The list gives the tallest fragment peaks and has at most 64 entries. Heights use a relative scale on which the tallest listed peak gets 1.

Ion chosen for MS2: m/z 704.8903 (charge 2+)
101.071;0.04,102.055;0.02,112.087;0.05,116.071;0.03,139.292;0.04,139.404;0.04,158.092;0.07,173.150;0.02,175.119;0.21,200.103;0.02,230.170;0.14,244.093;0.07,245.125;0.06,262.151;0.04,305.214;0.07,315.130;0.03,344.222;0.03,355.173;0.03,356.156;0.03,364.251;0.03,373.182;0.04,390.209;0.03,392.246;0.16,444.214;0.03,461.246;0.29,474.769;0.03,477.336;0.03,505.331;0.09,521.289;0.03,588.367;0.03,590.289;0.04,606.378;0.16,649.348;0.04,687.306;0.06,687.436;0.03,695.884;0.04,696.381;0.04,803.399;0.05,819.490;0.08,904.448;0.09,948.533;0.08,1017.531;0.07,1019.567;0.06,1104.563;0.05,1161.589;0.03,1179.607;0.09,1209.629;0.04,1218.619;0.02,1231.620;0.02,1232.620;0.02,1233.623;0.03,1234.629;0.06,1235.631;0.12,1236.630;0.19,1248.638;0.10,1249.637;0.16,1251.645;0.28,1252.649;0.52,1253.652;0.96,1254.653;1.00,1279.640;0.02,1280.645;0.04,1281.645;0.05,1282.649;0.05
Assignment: [TMTpro]-SITVNEAQSR - 99%
Molecular formula: C52[13C]7H102N16[15N]2O21; Calculated mass: 1407.7642 Da; Neutral mass: 1407.766 Da
Matched peaks: 101.071: Imm-Q, 102.055: Imm-E, 112.087: Imm-R-NH3, 158.092: y1-NH3, 175.119: y1, 245.125: y2-NH3, 262.151: y2, 305.214: whole tag, 315.130: int(NEA), 364.251: a1, 373.182: y3-NH3, 390.209: y3, 392.246: b1, 461.246: y4, 477.336: a2, 505.331: b2, 588.367: b3-H2O, 590.289: y5, 606.378: b3, 687.306: y6-NH3, 687.436: b4-H2O, 695.884: prec-H2O 2+, 696.381: prec-NH3 2+, 803.399: y7, 819.490: b5, 904.448: y8, 948.533: b6, 1017.531: y9, 1019.567: b7

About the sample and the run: Species sampled: Arabidopsis thaliana. Recorded for this sample: material: seedlings; medium: MS solid medium. Peptides were generated by digestion with trypsin. Data were collected with HCD fragmentation on Q Exactive HF.